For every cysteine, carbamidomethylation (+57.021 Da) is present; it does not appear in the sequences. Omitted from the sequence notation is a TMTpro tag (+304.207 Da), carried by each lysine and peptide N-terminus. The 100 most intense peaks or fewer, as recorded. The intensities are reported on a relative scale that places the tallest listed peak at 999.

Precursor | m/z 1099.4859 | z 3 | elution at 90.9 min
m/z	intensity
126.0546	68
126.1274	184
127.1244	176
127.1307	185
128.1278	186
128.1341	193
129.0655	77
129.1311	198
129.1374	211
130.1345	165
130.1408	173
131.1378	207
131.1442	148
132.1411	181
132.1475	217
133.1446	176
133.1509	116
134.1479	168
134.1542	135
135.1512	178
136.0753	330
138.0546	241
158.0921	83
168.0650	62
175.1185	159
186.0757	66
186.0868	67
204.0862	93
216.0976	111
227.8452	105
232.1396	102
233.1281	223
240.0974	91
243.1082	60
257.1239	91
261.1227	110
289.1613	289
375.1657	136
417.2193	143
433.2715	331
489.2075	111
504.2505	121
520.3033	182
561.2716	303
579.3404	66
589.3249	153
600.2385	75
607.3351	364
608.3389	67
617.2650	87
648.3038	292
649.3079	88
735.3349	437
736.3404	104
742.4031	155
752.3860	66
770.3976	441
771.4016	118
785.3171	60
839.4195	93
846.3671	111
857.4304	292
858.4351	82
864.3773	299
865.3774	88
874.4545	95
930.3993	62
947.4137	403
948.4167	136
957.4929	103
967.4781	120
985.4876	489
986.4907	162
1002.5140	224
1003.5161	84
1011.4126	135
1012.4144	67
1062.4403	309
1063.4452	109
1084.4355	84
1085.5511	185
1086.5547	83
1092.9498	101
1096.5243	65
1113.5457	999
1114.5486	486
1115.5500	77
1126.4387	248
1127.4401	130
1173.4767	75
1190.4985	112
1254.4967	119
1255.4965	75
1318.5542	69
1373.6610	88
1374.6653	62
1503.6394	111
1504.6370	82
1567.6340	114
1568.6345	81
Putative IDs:
  QSSYSQQPYNNQGQQQN[Deamidated]M[Oxidation]ESSGSQGGR [99%]
Theoretical neutral mass: 3295.4357 Da | Precursor error: +0.1 ppm | Intensity explained: 90% | Bonds covered: 21 of 26 | Protein's organism: Homo sapiens | Order not fixed by the main ion series: P8-Y9, N10-Q12, G13-Q15
Fragment ions: 175.1185 [y1+], 232.1396 [y2+], 289.1613 [y3+], 417.2193 [y4+], 504.2505 [y5+], 561.2716 [y6+], 648.3038 [y7+], 735.3349 [y8+], 864.3773 [y9+], 1011.4126 [y10+], 1126.4387 [y11+], 1254.4967 [y12+], 1567.6340 [y15+], 433.2715 [b1+], 520.3033 [b2+], 607.3351 [b3+], 770.3976 [b4+], 857.4304 [b5+], 985.4876 [b6+], 1113.5457 [b7+], 1373.6610 [b9+], 158.0921 [y1-NH3+], 846.3671 [y9-H2O+], 947.4137 [y10-CH4SO+], 1062.4403 [y11-CH4SO+], 1190.4985 [y12-CH4SO+], 1318.5542 [y13-CH4SO+], 1503.6394 [y15-CH4SO+], 589.3249 [b3-H2O+], 752.3860 [b4-H2O+], 839.4195 [b5-H2O+], 967.4781 [b6-H2O+], 1096.5243 [b7-NH3+], 579.3404 [a3+], 742.4031 [a4+], 957.4929 [a6+], 1085.5511 [a7+], 186.0868 [QG internal], 216.0976 [SQ internal], 233.1281 [PY-CO internal], 243.1082 [NQ internal], 257.1239 [QQ internal], 261.1227 [PY internal], 375.1657 [PYN internal], 489.2075 [PYNN internal], 617.2650 [PYNNQ internal], 136.0753 [Imm-Y], 126.1274 [reporter], 127.1244 [reporter], 127.1307 [reporter], 128.1278 [reporter], 128.1341 [reporter], 129.1311 [reporter], 129.1374 [reporter], 130.1345 [reporter], 130.1408 [reporter], 131.1378 [reporter], 131.1442 [reporter], 132.1411 [reporter], 132.1475 [reporter], 133.1446 [reporter], 133.1509 [reporter], 134.1479 [reporter], 134.1542 [reporter], 135.1512 [reporter], 608.3389 [b3+ iso1], 649.3079 [y7+ iso1], 736.3404 [y8+ iso1], 771.4016 [b4+ iso1], 858.4351 [b5+ iso1], 865.3774 [y9+ iso1], 948.4167 [y10-CH4SO+ iso1], 986.4907 [b6+ iso1], 1012.4144 [y10+ iso1], 1063.4452 [y11-CH4SO+ iso1], 1086.5547 [a7+ iso1], 1114.5486 [b7+ iso1], 1115.5500 [b7+ iso2], 1127.4401 [y11+ iso1], 1255.4965 [y12+ iso1], 1374.6653 [b9+ iso1], 1504.6370 [y15-CH4SO+ iso1], 1568.6345 [y15+ iso1]

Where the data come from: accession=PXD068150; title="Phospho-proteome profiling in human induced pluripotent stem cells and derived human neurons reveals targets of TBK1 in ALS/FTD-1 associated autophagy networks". Species sampled: Homo sapiens. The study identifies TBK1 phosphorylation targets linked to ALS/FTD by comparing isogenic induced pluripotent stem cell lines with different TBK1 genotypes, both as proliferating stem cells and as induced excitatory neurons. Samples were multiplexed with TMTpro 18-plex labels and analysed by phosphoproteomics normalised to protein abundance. Conditions of this sample: method: TMTpro 18-plex, Orbitrap HCD MS2. The sample was digested using trypsin. The spectra were recorded with HCD fragmentation.